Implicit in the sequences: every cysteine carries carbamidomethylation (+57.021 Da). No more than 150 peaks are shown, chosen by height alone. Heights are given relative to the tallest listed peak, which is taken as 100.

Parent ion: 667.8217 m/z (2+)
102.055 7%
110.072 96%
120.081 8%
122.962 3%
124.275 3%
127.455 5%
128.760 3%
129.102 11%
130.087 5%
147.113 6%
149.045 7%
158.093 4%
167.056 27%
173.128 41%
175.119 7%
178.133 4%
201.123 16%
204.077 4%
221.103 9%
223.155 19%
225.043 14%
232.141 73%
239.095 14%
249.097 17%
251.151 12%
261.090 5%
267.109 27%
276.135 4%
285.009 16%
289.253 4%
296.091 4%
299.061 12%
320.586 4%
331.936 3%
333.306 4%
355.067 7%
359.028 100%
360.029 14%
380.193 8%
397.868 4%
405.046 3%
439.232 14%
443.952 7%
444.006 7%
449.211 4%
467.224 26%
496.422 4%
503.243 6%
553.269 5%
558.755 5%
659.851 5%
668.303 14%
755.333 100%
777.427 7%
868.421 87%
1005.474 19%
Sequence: SLEHLSFSSDGR
How sure: confident, 99%
Modified residues: none
Precursor mass error: +1.9 ppm
Intensity explained: 63%
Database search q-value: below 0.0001
Source protein: Uncharacterized protein (FUT82_15435, A0A0B7GUU1)
Position in protein: 306-317
Annotation: immonium E 102.055; immonium H 110.072; immonium F 120.081; y1-NH3 158.093; a2 173.128; y1 175.119; b2 201.123; int. HL-CO 223.155; y2 232.141; int. EH-H2O 249.097; int. HL 251.151; int. EH 267.109; int. LEH 380.193; a4 439.232; b4-H2O 449.211; b4 467.224; y9^2 503.243; y10-H2O^2 558.755; y7 755.333; y8 868.421; y9 1005.474

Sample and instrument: Sample conditions: material: cell pellet. The proteins underwent trypsin digestion. Data were collected on Q Exactive.